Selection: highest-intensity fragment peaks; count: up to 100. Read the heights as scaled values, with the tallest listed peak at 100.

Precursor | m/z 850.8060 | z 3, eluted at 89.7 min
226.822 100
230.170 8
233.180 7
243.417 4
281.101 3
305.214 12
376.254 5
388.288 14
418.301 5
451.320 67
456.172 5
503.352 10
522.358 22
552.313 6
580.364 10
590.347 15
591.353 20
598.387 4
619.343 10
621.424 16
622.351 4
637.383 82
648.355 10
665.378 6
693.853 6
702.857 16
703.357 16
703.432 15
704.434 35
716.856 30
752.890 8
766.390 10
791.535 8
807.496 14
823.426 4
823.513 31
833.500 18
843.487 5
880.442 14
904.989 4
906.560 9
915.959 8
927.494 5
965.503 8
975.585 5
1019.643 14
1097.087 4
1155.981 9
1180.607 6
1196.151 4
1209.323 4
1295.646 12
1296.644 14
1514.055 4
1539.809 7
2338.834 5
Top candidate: [TMTpro]-EVDW[Trp->Kynurenin]TQLDHVIDAVVAK[TMTpro], fairly confident
Theoretical neutral mass: 2549.3986 Da | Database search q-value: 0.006 | Precursor neutral mass: 2549.396 Da | Residues the ladder does not order: E1-D3, W4-L7
Peak labels:
305.214: whole tag
451.320: y1
522.358: y2
621.424: y3
648.355: b3
716.856: b9²⁺
766.390: b10²⁺
791.535: y5
880.442: b12²⁺
906.560: y6
915.959: b13²⁺
965.503: b14²⁺
1019.643: y7
1180.607: b7
1295.646: b8
1296.644: b8 isotope

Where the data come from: enzyme=trypsin. Data acquired on Orbitrap Fusion Lumos.